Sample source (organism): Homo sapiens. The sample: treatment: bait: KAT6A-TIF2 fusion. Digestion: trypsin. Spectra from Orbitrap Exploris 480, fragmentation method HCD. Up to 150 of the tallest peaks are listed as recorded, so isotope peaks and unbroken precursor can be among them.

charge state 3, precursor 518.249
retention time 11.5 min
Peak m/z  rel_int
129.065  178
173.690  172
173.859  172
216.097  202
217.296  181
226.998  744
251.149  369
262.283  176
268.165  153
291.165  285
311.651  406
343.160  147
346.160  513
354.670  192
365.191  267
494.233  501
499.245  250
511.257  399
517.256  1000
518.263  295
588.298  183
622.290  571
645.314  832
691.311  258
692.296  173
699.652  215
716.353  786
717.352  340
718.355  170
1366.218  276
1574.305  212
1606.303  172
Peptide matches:
1. HLGGEQSQAGAPEGSK | very strong, 99%
Explained intensity: 58% | Bonds covered: 8 of 15 | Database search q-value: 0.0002 | Protein match: Putative exonuclease GOR (REXO1L1P, Q8IX06) | Location: 31-46 | Taxon: Homo sapiens
Fragment ions:
internal-AG	129.065
internal-QS	216.097
b2	251.149
y3	291.165
b6^2+	311.651
b7-18^2+	346.160
b4	365.191
b5	494.233
y5-18	499.245
y6	588.298
b6	622.290
y7	645.314
b7-18	691.311
b7-17	692.296
y8	716.353
y8 isotope	717.352
y8 2nd isotope	718.355